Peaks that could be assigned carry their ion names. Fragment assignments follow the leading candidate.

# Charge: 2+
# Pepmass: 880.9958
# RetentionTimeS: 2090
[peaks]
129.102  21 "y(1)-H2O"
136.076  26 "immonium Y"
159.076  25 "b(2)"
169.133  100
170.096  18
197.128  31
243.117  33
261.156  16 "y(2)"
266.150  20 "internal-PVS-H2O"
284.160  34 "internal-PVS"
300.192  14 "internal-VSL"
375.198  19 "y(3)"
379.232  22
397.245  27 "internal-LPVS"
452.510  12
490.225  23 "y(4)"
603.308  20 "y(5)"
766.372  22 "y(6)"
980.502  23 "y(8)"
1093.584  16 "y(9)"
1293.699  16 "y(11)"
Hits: {"TGLPVSLLTLYLDNNK": 0.99}
Modified residues: none | Chemical formula: C80H133N19O25 | Monoisotopic mass: 1759.9720 Da | Bonds covered: 9 of 15 | Organism: Equus caballus | Precursor neutral mass: 1759.977 Da | Cleavage: one end was not made by the enzyme | Order not fixed by the main ion series: T1-G2, L3-V5, S6-L7, T9-L10, N15-K16

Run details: The biological source of the sample is Equus caballus. enzyme=trypsin. Instrument of acquisition: Q Exactive.